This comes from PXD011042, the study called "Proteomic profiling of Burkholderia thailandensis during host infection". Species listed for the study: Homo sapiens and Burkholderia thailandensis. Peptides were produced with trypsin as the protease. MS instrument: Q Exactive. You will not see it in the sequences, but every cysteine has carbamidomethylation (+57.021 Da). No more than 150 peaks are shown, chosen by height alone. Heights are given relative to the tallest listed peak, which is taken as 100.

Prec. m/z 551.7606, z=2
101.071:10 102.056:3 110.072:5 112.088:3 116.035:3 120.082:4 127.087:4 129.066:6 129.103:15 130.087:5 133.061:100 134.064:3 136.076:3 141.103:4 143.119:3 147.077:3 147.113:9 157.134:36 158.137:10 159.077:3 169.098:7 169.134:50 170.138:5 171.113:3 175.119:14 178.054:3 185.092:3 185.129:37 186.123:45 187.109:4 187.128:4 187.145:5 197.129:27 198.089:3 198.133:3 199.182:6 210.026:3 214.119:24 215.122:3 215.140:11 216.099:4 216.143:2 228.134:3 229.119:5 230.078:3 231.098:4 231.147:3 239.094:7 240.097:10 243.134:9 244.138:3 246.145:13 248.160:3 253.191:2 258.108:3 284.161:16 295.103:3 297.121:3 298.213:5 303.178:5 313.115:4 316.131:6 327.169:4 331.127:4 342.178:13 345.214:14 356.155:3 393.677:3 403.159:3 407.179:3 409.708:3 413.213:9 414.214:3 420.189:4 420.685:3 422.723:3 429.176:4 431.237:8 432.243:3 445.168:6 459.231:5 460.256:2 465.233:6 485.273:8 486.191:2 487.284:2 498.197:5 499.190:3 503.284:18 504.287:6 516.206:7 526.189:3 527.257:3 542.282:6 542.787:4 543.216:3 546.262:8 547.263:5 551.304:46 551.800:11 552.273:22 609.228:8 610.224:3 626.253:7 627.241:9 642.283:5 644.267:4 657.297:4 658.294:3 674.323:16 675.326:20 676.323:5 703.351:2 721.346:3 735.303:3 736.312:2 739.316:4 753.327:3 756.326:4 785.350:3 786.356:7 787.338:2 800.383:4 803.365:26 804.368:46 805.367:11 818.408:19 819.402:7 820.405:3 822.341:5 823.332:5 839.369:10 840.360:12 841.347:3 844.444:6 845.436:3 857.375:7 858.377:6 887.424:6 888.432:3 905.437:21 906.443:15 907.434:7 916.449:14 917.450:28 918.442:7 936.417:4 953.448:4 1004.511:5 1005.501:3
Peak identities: 133.061: y1; 246.145: y2; 214.119: b2; 342.178: b3; 413.213: b4; 527.257: b5; 642.283: b6; 756.326: b7; 857.375: b8; 116.035: y1-NH3; 228.134: y2-H2O; 229.119: y2-NH3; 839.369: b8-H2O; 186.123: a2; 313.115: int(DNT-H2O); 331.127: int(DNT); 429.176: int(QAND); 445.168: int(NDNT); 101.071: Q immonium; 134.064: y1 isotope; 187.128: a2 isotope; 215.122: b2 isotope; 414.214: b4 isotope; 858.377: b8 isotope
Shortlist:
1) NVQANDNTLN [99%]
Precursor error: +1.4 ppm | Share of listed intensity explained: 23% | Backbone bonds with an ion: 8 of 9 | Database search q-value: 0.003 | From protein: TonB-dependent siderophore receptor family protein (C7S16_0599, A0AAW9D3B9) | Organism: Burkholderia thailandensis